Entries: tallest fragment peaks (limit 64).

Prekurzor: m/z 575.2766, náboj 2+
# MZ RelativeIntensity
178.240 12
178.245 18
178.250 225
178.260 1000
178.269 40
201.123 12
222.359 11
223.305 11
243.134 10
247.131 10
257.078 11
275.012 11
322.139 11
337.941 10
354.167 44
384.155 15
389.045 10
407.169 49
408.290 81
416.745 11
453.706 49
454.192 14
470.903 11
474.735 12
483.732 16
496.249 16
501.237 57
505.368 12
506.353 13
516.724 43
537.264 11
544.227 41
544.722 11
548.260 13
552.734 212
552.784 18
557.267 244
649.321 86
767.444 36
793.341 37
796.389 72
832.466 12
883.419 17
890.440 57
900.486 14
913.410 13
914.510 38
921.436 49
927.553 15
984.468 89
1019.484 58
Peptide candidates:
  DLKEYFSTF, 99%
Formula: C55H76N10O17 | Calculated mass: 1148.5390 Da | Mass error: -0.3 ppm | Matched intensity: 16% | Bond coverage: 6 of 8 | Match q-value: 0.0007 | Taxon: Homo sapiens
Marked peaks: a2 201.12, y3 354.17, b8-H2O++ 483.73, y4 501.24, b5 649.32, y6 793.34, b6 796.39, b7 883.42, y7 921.44, b8 984.47

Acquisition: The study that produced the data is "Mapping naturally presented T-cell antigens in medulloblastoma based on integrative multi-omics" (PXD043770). Sample origin: Homo sapiens. Conditions of this sample: material: brain tumor tissue; clinical group: medulloblastoma; extract: HLA class I immunoprecipitation (W6/32). Protease digestion: not performed. Instrument = Orbitrap Fusion Lumos; fragmentation = CID.